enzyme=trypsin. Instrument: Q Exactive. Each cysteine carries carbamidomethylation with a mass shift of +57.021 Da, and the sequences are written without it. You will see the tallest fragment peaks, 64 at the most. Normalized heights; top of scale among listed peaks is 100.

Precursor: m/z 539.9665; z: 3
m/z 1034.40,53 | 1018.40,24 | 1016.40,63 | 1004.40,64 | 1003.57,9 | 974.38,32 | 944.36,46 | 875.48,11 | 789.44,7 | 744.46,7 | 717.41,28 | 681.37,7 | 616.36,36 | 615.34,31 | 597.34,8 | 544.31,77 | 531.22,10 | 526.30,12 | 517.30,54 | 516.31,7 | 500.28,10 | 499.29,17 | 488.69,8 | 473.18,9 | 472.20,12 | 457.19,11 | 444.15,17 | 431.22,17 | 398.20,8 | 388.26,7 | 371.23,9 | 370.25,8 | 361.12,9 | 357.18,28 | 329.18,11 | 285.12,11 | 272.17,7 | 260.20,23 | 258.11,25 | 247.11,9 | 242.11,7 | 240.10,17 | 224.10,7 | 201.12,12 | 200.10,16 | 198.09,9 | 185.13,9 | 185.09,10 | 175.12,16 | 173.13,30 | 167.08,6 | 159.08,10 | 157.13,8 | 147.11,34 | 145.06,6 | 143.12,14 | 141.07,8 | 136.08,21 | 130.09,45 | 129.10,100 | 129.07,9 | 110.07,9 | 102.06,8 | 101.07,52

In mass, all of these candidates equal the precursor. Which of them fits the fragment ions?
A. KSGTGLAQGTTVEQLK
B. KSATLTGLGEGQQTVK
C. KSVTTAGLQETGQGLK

Candidate A. How many b and y ions match? 10 for A, 1 for B and 3 for C.

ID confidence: 0.99
Peak assignments:
- 101.07: imm Q
- 102.06: imm E
- 129.10: y1-H2O+
- 130.09: y1-NH3+
- 147.11: y1+
- 260.20: y2+
- 329.18: internal-GTGL
- 357.18: b4-NH3+
- 371.23: y3-NH3+
- 388.26: y3+
- 431.22: b5+
- 499.29: y4-H2O+
- 517.30: y4+
- 526.30: b6-H2O+
- 544.31: b6+
- 597.34: b7-H2O+
- 615.34: b7+
- 616.36: y5+
- 717.41: y6+
- 875.48: y8+